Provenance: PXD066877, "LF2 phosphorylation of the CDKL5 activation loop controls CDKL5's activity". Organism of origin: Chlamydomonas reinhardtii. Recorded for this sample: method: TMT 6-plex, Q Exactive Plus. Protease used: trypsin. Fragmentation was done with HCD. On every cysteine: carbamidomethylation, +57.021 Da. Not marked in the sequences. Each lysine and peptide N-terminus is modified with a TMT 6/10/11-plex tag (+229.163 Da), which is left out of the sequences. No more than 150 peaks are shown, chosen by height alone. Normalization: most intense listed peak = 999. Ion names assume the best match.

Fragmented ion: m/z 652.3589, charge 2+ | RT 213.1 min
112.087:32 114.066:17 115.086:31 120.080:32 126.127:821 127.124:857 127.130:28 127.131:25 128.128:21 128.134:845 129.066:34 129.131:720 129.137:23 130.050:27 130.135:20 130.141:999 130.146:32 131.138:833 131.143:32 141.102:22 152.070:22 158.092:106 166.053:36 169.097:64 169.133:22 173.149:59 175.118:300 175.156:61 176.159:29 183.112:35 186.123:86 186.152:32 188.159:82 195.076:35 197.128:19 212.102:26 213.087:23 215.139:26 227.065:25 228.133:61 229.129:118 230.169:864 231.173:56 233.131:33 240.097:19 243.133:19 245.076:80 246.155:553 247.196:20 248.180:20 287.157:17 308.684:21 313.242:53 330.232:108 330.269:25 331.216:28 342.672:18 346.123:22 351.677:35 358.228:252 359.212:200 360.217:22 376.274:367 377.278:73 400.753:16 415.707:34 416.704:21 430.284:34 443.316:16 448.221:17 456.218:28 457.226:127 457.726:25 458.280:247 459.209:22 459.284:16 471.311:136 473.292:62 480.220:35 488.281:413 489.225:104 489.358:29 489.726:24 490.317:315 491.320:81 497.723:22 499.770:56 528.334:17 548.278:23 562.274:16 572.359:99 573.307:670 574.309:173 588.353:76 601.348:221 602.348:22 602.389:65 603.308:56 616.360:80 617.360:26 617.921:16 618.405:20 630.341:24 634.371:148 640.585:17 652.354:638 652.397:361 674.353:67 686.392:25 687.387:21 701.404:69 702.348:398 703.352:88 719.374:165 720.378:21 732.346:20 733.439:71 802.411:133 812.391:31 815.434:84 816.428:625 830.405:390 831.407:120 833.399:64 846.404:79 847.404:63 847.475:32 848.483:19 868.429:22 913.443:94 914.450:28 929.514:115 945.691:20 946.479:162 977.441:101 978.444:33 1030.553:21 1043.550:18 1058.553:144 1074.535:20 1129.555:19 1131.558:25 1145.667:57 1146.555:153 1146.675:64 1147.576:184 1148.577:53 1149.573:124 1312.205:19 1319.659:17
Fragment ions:
y1 175.118
y2 246.155
y4 488.281
y5 603.308
y6 732.346
y7 833.399
y8 946.479
b1 358.228
b2 471.311
b3 572.359
b4 701.404
b5 816.428
b6 929.514
b7 1058.553
y1-NH3 158.092
y2-NH3 229.129
a1 330.232
a2 443.316
a7 1030.553
precursor 2+ 652.354
int TED 346.123
int LTED 459.209
R-NH3 immonium 112.087
whole tag 230.169
reporter 126.127
reporter 127.124
reporter 127.130
reporter 127.131
reporter 128.128
reporter 128.134
reporter 129.131
reporter 129.137
reporter 130.135
reporter 130.141
reporter 130.146
reporter 131.138
reporter 131.143
whole tag isotope 231.173
Peptide: QLTEDLEAR 99%
Mods: only the fixed ones
Chemical formula: C52[13C]4H95N14[15N]O20
Monoisotopic mass: 1302.6982 Da
Intensity explained: 56%
Bonds covered: 8 of 8
Species: Chlamydomonas reinhardtii
Stretches of unproven order: none